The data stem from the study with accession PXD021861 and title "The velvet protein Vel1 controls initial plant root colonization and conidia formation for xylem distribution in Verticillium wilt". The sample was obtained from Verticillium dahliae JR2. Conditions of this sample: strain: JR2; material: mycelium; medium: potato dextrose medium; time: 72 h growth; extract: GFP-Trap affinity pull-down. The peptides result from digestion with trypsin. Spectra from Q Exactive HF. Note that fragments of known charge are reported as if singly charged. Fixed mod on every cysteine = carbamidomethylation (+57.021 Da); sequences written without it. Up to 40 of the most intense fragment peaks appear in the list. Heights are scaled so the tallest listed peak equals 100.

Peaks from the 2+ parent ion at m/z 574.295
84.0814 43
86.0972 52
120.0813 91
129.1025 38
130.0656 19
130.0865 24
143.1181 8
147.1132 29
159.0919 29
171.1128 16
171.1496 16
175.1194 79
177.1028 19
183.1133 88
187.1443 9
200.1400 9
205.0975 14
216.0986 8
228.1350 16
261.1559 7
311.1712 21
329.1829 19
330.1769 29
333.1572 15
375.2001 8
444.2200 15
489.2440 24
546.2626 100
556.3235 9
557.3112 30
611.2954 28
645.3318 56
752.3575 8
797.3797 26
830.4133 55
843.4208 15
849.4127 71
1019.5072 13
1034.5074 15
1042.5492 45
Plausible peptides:
- LGFGQVGGGNNK (99%)
Theoretical neutral mass: 1146.5782 Da
Precursor neutral mass: 1146.575 Da
Residues whose order the peaks leave open: G8-N10
Ion assignments: 84.0814 [immonium K-NH3], 86.0972 [immonium L/I], 120.0813 [immonium F], 129.1025 [y1-H2O], 130.0865 [y1-NH3], 143.1181 [a2], 147.1132 [y1], 171.1128 [b2], 261.1559 [y2], 333.1572 [int(FGQ)], 375.2001 [b4], 489.2440 [y5], 546.2626 [y6], 645.3318 [y7], 830.4133 [y9], 1034.5074 [y11]